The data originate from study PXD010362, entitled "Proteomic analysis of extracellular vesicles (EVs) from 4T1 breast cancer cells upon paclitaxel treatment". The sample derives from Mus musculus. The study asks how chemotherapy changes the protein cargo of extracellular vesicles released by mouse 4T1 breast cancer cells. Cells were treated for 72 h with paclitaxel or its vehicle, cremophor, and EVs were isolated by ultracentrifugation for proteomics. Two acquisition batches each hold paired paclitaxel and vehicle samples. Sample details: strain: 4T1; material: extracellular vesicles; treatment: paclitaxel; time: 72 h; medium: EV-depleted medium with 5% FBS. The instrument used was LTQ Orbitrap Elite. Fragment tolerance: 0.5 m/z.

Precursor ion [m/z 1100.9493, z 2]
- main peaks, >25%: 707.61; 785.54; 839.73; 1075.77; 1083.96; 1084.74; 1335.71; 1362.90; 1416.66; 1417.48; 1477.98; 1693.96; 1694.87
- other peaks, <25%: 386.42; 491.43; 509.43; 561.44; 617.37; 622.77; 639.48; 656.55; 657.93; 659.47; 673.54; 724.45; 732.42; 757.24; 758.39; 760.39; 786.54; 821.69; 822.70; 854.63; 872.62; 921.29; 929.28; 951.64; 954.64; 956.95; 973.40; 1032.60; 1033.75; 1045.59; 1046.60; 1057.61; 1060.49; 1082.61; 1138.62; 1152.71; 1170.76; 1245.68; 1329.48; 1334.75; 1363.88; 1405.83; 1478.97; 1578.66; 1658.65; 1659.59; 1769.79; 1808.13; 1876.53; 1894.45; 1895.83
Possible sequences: {"REQELESC[Carbamidomethyl]AC[Carbamidomethyl]VDTDNSC[Carbamidomethyl]K": "almost certain"}
Mass error: +0.4 ppm
Protein's organism: Mus musculus
Stretches of unproven order: R1-E4, A9-V11, S16-K18
Ion assignments: {"b12": 1477.98, "b11": 1362.90, "b14": 1693.96, "b14 M+1": 1694.87, "y7": 839.73, "y12": 1416.66, "b6": 785.54, "b11 M+1": 1363.88, "b15": 1808.13, "b8": 1032.60, "b10-H2O": 1245.68, "b7": 872.62, "y14": 1658.65, "y6": 724.45, "y4-NH3": 491.43, "b7-H2O": 854.63, "a3": 386.42, "y14 M+1": 1659.59, "b8 M+1": 1033.75, "y10-NH3": 1152.71, "y11": 1329.48, "b13": 1578.66, "b6 M+1": 786.54, "b12 M+1": 1478.97, "b5": 656.55, "b5-NH3": 639.48, "y15-H2O": 1769.79}